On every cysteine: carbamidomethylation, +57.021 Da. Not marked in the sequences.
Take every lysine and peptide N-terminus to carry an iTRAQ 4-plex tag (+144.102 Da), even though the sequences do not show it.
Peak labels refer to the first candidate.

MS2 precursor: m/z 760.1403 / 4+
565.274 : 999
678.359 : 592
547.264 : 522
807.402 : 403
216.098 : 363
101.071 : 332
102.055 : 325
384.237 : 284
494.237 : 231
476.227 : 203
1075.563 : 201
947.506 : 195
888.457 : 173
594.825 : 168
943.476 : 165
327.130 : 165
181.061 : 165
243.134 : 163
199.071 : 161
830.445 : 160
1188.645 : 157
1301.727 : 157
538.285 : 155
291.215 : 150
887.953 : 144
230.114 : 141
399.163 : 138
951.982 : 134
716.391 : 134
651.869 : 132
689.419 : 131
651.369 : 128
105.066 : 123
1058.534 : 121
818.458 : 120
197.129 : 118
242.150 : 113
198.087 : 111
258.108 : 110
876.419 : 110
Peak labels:
mz,ion
291.22,y1
689.42,y4
818.46,y5
947.51,y6
1075.56,y7
538.29,y7++
1188.65,y8
594.83,y8++
1301.73,y9
651.37,y9++
830.45,y12++
887.95,y13++
951.98,y14++
494.24,b3
565.27,b4
678.36,b5
807.40,b6
1058.53,y7-NH3
943.48,y14-NH3++
476.23,b3-H2O
547.26,b4-H2O
876.42,b7-H2O
198.09,internal SQ-H2O
216.10,internal SQ
230.11,internal TQ
242.15,internal QL
243.13,internal LE
258.11,internal QE
101.07,Imm-Q
102.06,Imm-E
651.87,y9++ 13C
888.46,y13++ 13C
Leading candidate: DFSALESQLQDTQELLQEENRQK [99%]
Elemental formula: C123[13C]6H209N35[15N]2O47
Monoisotopic mass: 3036.5244 Da
Error: +2.5 ppm
Explained intensity: 85%
Species: Mus musculus
Precursor neutral mass: 3036.532 Da
Order taken from the database: D1-S3, S7-L9, T12-E14, N20-Q22

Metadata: The sample derives from Mus musculus. The sample: material: primary astrocytes; extract: singly phosphorylated peptides; fraction: 2. Cleaved with trypsin. The peptides were measured on Q Exactive.